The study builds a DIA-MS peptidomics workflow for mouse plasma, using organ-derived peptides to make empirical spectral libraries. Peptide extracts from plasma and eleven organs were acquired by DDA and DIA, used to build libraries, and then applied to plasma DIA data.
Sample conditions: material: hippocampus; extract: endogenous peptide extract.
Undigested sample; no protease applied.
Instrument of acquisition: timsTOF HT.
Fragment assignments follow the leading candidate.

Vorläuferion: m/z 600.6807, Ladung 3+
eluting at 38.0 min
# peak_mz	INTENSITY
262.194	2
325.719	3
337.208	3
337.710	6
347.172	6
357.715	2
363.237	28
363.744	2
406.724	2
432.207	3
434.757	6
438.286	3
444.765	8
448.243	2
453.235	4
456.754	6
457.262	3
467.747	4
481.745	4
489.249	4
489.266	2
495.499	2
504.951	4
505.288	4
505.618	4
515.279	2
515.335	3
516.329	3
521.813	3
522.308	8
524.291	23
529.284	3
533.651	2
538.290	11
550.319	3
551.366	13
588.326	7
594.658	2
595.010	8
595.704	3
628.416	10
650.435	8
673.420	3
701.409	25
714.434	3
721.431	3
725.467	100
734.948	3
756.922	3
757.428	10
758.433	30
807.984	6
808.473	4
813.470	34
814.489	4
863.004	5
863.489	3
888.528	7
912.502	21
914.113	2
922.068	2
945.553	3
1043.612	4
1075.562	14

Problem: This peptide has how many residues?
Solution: Residues: 17.

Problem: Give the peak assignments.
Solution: y5 = 515.335; y6 +I = 628.416; y7 +P = 725.467; y7++ = 363.237; y8 +Y = 888.528; y8++ = 444.765; y9 +G = 945.553; y10++ +P = 521.813; y11++ +G = 550.319; y15++ = 807.984; b4 = 489.249; b5 +V = 588.326; b6 +I = 701.409; b7 +G = 758.433; b9 +PG = 912.502; b9++ = 456.754; b10 +Y = 1075.562; b10++ = 538.290; b14++ = 756.922; b15++ +L = 813.470; b16++ +V = 863.004; y16-NH3++ = 863.489; b9-NH3++ = 448.243; b10-H2O++ = 529.284; a6 = 673.420; p-NH3+++ = 595.010; internal PIRA = 438.286; internal FRVI = 516.329; internal PIRAL = 551.366; internal PIRALV = 650.435

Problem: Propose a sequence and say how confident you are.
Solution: GQFRVIGPGYPIRALVG
Estimated confidence: very strong

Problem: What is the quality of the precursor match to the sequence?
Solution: -0.2 ppm, based on a calculated m/z of 600.6808.